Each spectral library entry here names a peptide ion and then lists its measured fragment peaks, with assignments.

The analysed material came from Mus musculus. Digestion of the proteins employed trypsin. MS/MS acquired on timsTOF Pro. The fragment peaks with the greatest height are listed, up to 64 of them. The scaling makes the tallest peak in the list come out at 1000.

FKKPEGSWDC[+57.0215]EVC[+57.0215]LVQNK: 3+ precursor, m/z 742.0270
389.212 | 37 "y3"
488.282 | 41 "y4"
575.772 | 10
601.364 | 40 "y5"
618.280 | 11 "b10++"
713.375 | 18
736.017 | 34 "precursor-H2O+++"
761.397 | 109 "y6"
812.354 | 27 "b13++"
860.465 | 68 "y7"
904.432 | 11
911.412 | 14
966.419 | 11 "y16-NH3++"
975.451 | 19
989.500 | 26 "y8"
1075.518 | 53 "b9"
1131.467 | 10
1149.543 | 11 "y9"
1236.556 | 37
1264.564 | 10 "y10"
1273.537 | 10
1336.605 | 14 "a11"
1364.600 | 104 "b11"
1435.671 | 39 "a12"
1463.666 | 100 "b12"
1484.039 | 21
1485.042 | 27
1736.788 | 47 "b14"
1820.813 | 24 "y15"
1835.859 | 60 "b15"
1852.876 | 13
1896.839 | 11
1947.893 | 12
1964.897 | 36
2013.764 | 12
2077.005 | 11 "y17"
2078.962 | 33
2207.015 | 54
2209.986 | 68
2221.041 | 482
2224.050 | 1000 "precursor"
2229.097 | 108
2233.105 | 89
Confidence: firm, 99%

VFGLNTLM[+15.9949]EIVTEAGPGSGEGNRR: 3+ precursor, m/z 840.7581
247.144 | 12 "b2"
304.166 | 37 "b3"
389.255 | 31 "a4"
417.250 | 22 "b4"
529.266 | 15 "y11++"
531.289 | 26 "b5"
614.330 | 17 "b6-H2O"
728.390 | 12 "b7-NH3"
745.421 | 23 "b7"
809.402 | 11
834.412 | 10
834.750 | 24 "precursor-H2O+++"
843.440 | 12
888.924 | 20
1020.512 | 31
1043.509 | 14 "y20-H2O++"
1287.595 | 25 "y13"
1386.681 | 21 "y14"
1405.645 | 12
1499.758 | 31 "y15"
1628.797 | 42 "y16"
1678.840 | 29
1711.822 | 24
1775.837 | 122 "y17"
1888.917 | 141 "y18"
1890.915 | 10
1925.968 | 17 "y19-CH4SO"
1952.920 | 10
1970.939 | 12
1989.963 | 164 "y19"
2104.015 | 341 "y20"
2106.015 | 26
2115.987 | 11
2210.110 | 24 "y22-CH4SO"
2217.091 | 79 "y21"
2219.109 | 15
2256.080 | 26 "y22-H2O"
2257.104 | 62 "y22-NH3"
2274.112 | 457 "y22"
2403.168 | 52 "y23-H2O"
2421.183 | 237 "y23"
2456.249 | 39
2503.230 | 193
2520.257 | 1000 "precursor"
Confidence: firm, 99%

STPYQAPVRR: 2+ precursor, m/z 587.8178
510.315 | 14 "y4-NH3"
527.339 | 17 "y4"
581.350 | 16 "y5-NH3"
598.379 | 13 "y5"
709.412 | 25 "y6-NH3"
726.438 | 19 "y6"
820.444 | 14
830.445 | 12
837.470 | 19
872.475 | 18 "y7-NH3"
889.499 | 15 "y7"
969.525 | 67 "y8-NH3"
986.555 | 158 "y8"
1000.520 | 15 "b9"
1018.534 | 12
1087.600 | 14 "y9"
1126.606 | 10
1130.606 | 37
1156.614 | 34
1174.246 | 11
1174.638 | 1000 "precursor"
1174.983 | 17
1176.627 | 91
Confidence: firm, 99%